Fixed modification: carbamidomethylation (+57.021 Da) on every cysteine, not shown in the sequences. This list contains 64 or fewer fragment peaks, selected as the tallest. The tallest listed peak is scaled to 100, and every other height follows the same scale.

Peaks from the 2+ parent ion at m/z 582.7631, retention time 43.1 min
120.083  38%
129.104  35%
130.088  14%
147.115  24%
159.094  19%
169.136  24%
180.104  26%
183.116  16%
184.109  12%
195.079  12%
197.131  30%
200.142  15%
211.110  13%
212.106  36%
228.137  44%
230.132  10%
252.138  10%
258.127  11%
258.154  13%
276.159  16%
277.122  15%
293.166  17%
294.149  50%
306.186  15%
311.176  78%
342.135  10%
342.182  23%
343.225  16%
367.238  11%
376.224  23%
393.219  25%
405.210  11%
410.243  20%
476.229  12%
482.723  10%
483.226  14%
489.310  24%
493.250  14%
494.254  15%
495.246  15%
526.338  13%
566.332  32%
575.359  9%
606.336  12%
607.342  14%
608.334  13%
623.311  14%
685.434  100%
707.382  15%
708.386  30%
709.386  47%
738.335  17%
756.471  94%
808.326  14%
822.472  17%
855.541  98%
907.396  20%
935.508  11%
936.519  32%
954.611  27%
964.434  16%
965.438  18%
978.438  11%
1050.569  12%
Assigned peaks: 159.094 (imm W), 230.132 (a2), 258.127 (b2), 808.326 (y6), 907.396 (y7), 978.438 (y8)
Suggested sequence: WAVDEMEER
Chance of being right: 90%
PTMs: none
Elemental formula: C49H73N13O18S
Precursor error: +17.1 ppm
Intensity explained: 6%
Bond coverage: 3 of 8
Protein: DNA translocase FtsK (RAK27_15675, A0AAW9K661)
Protein's organism: Carnobacterium maltaromaticum

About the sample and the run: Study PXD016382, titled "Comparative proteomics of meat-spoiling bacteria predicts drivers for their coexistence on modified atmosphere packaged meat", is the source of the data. Sample conditions: material: bacterial cells; medium: meat simulation medium; time: exponential growth phase. The protein sample was treated with trypsin for digestion. Fragmentation: HCD; instrument: Q Exactive HF-X.